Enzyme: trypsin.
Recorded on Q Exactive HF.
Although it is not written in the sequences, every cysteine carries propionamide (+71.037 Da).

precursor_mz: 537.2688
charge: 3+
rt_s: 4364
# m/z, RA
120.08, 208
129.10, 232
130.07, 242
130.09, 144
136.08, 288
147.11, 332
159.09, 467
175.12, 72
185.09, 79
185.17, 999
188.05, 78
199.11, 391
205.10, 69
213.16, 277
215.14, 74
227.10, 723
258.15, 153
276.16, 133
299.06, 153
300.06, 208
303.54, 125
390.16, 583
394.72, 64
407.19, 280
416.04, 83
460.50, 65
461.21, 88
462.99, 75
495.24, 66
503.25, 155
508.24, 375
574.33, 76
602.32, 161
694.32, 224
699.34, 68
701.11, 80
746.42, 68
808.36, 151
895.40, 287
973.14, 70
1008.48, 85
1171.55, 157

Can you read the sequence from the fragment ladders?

Precursor m/z 537.2688, charge 3+, neutral mass 1608.785 Da.

Stepping through the y ions from the C-terminus, beginning from water plus a proton (19.018):
y1 147.11: +128.09 = K
y2 276.16: +129.05 = E
y3 407.19: +131.03 = M
y4 508.24: +101.05 = T
y5 694.32: +186.08 = W
y6 808.36: +114.04 = N
y7 895.40: +87.04 = S
y8 1008.48: +113.08 = L/I
y9 1171.55: +163.07 = Y
From the final y ion to the whole peptide (MH+): 438.24 = a gap that this step does not resolve

b series, read from the N-terminus, beginning at a proton (1.007):
b2 213.16: +212.15 = a mass that would fit L/I + V
b? 602.32: +389.16 = a gap that this step does not resolve

Across the two ladders, b 213.16 to the complement of y 1171.55: 226.09 = a mass that would fit E + P

Combined: [212.15][226.09]YLSNWTMEK. These steps give only the mass of each gap. Any L could be I.

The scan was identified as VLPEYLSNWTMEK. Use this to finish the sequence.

212.15 = VL (calculated 212.152)
226.09 = PE (calculated 226.095)
The peptide's calculated mass is 1608.786 Da.

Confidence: 99%
Peak assignments:
- 129.10: y1-H2O
- 130.09: y1-NH3
- 136.08: Imm-Y
- 147.11: y1
- 159.09: Imm-W
- 185.17: a2
- 199.11: internal PE-CO
- 213.16: b2
- 227.10: internal PE
- 258.15: y2-H2O
- 276.16: y2
- 390.16: y3-NH3
- 407.19: y3
- 503.25: internal LPEY
- 508.24: y4
- 602.32: b5
- 694.32: y5
- 808.36: y6
- 895.40: y7
- 1008.48: y8
- 1171.55: y9